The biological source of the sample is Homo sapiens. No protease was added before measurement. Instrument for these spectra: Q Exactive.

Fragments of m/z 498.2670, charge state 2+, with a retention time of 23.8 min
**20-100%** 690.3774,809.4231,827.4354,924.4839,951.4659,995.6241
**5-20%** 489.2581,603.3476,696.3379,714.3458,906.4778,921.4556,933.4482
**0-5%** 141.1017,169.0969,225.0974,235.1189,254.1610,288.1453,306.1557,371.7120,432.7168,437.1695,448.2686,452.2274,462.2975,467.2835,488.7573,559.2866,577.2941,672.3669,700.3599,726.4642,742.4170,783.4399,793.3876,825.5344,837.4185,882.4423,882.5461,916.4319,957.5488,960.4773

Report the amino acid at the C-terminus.
The residue is leucine or isoleucine (L/I).

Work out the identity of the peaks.
603.3476 = y5 | 690.3774 = y6 +S | 827.4354 = y7 +H | 924.4839 = y8 +P | 169.0969 = b2 +AP | 306.1557 = b3 +H | 432.7168 = b8 2+ | 672.3669 = y6-H2O | 809.4231 = y7-H2O | 906.4778 = y8-H2O | 288.1453 = b3-H2O | 141.1017 = a2 | 489.2581 = parent-H2O 2+ | 225.0974 = internal HS | 235.1189 = internal PH

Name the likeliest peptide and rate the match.
APHSLRSDL, confident

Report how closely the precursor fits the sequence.
Compared with the calculated m/z (498.2671), the error amounts to -0.1 ppm.

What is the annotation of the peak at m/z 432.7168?
For m/z 432.7168, the assignment is b8 2+: the first 8 residues (APHSLRSD), charge 2+.

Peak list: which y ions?
y5, y6, y7 and y8.

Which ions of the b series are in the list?
b2, b3 and b8.